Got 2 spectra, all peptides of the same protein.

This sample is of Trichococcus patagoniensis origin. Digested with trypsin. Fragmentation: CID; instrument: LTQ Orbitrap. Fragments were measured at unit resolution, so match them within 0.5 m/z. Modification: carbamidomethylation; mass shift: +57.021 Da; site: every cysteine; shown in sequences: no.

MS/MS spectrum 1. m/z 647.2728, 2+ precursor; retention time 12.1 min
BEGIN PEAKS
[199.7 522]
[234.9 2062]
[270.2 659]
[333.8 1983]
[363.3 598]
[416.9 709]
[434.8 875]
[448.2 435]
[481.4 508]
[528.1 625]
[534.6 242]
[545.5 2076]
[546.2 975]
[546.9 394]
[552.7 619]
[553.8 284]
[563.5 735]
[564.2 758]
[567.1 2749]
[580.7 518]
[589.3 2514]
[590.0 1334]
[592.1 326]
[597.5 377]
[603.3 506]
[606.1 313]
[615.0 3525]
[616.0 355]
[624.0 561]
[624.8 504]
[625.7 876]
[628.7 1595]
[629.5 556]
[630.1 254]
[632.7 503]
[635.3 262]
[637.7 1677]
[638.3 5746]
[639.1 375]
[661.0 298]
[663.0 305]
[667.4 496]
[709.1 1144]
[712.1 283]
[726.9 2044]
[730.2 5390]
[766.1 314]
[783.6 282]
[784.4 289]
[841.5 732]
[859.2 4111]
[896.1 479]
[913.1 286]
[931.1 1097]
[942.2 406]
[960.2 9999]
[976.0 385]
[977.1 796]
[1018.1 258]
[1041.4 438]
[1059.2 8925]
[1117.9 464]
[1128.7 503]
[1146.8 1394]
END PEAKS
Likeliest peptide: SM[Oxidation]VTEYGM[Oxidation]SEK
Assignment confidence: confident
Fragment ions: 234.9 b2, 333.8 b3, 416.9 b4-H2O, 434.8 b4, 546.2 b5-H2O, 564.2 b5, 567.1 y5, 638.3 parent-H2O^2+, 709.1 b6-H2O, 712.1 y6-H2O, 726.9 b6, 730.2 y6, 766.1 b7-H2O, 859.2 y7, 913.1 b8-H2O, 931.1 b8, 942.2 y8-H2O, 960.2 y8, 1018.1 b9, 1041.4 y9-H2O, 1059.2 y9

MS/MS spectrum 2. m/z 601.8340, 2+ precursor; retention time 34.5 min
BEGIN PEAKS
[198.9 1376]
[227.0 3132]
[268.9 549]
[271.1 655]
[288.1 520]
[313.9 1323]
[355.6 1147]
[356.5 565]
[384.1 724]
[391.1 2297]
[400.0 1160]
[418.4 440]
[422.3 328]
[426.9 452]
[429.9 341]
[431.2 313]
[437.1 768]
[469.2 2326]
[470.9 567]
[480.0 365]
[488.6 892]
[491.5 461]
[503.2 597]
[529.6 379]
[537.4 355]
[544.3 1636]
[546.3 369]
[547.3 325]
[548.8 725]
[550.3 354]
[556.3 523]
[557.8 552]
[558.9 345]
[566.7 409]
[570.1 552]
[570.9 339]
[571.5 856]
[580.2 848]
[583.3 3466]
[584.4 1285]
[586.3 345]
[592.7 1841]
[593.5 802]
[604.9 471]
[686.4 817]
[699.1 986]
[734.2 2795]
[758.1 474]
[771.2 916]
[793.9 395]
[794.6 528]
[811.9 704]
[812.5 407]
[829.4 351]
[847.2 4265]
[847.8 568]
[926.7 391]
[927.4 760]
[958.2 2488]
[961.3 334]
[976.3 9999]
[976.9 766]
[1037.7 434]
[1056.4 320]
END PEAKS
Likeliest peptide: LLELETLDEK
Assignment confidence: confident
Fragment ions: 198.9 a2, 227.0 b2, 391.1 y3, 469.2 b4, 488.6 y8^2+, 580.2 b5-H2O, 592.7 parent-H2O^2+, 699.1 b6, 734.2 y6, 812.5 b7, 829.4 y7-H2O, 847.2 y7, 927.4 b8, 958.2 y8-H2O, 976.3 y8, 1056.4 b9

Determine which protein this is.
ATP-dependent zinc metalloprotease FtsH (ftsH, A0A2T5IPB1).

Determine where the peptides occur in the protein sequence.
SMVTEYGMSEK (539-549), LLELETLDEK (614-623).

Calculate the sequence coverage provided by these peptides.
3% of the sequence (21 out of 703 residues).